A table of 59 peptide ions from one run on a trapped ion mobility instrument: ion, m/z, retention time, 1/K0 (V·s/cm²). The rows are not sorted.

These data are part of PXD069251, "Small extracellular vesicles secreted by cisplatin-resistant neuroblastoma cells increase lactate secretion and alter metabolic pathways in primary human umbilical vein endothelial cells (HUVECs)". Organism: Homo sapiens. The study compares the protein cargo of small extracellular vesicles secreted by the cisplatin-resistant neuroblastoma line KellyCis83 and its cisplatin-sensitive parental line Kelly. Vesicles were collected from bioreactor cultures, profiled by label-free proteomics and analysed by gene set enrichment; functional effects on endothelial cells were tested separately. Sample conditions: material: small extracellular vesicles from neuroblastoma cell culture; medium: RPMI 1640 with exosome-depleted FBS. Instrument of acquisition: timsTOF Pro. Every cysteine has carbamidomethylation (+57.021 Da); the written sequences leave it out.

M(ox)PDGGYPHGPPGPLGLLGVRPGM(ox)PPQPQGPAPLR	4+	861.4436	40.1	1.030
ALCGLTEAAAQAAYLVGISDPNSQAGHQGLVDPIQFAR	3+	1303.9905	57.2	1.224
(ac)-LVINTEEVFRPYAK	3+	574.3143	44.9	0.895
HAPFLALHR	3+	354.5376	16.6	0.705
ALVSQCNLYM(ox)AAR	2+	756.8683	25.6	1.026
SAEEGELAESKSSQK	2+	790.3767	9.5	1.049
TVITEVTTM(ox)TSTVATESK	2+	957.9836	26.1	1.135
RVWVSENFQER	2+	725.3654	21.4	0.981
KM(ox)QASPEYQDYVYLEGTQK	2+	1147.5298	27.6	1.211
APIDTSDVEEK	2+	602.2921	16.6	0.927
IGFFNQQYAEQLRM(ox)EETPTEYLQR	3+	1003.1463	42.2	1.021
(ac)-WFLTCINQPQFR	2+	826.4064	46.5	1.065
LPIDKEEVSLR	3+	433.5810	23.7	0.764
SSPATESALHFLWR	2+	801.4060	39.2	1.100
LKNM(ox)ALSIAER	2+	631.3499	16.6	0.953
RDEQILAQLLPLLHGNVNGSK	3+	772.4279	49.4	1.037
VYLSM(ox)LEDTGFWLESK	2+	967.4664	49.7	1.156
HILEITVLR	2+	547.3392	31.4	0.889
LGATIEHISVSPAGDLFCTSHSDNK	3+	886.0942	35.3	1.019
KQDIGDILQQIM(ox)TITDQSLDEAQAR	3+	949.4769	57.8	0.970
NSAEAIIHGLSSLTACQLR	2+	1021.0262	44.6	1.247
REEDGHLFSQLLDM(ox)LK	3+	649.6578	43.6	0.866
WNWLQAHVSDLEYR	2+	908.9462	40.3	1.130
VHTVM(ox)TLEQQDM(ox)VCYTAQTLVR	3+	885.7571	31.4	0.985
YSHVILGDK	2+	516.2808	13.6	0.853
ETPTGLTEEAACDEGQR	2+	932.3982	21.4	1.087
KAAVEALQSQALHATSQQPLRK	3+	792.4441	21.6	1.040
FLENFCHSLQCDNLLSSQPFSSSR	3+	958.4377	44.6	0.997
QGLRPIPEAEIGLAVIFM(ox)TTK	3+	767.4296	53.0	1.074
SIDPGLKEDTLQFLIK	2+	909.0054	42.9	1.129
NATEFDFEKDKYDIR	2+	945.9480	26.2	1.131
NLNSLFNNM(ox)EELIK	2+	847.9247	41.1	1.081
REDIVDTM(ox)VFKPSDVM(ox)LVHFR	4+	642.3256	37.1	0.921
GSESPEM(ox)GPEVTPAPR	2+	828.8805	16.7	1.020
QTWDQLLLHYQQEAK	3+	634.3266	39.2	0.918
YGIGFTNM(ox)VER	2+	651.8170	27.4	0.944
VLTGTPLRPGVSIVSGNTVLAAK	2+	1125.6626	37.0	1.258
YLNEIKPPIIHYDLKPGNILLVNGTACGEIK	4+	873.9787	43.8	1.103
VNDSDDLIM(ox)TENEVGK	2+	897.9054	25.9	1.080
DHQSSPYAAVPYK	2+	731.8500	19.3	0.985
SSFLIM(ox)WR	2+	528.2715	39.3	0.849
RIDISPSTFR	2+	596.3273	24.1	0.917
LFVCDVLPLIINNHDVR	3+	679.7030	52.2	0.959
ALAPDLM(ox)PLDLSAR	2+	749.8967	40.8	1.024
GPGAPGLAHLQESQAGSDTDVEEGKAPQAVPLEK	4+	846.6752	28.3	1.005
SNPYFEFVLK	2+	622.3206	43.5	0.912
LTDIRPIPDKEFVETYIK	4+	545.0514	36.6	0.894
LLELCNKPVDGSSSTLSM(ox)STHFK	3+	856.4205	28.0	1.101
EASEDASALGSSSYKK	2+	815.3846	12.4	1.113
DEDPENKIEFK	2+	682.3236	14.8	0.974
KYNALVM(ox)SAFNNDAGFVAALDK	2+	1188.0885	43.8	1.305
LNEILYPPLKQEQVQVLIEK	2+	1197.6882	42.7	1.298
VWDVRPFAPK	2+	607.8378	28.6	0.933
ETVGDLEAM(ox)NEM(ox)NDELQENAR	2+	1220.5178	26.3	1.205
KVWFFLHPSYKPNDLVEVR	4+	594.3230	37.7	0.918
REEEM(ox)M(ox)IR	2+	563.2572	9.0	0.871
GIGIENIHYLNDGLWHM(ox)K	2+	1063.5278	37.7	1.253
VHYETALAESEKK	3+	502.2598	12.0	0.833
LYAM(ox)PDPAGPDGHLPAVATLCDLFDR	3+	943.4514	51.3	1.000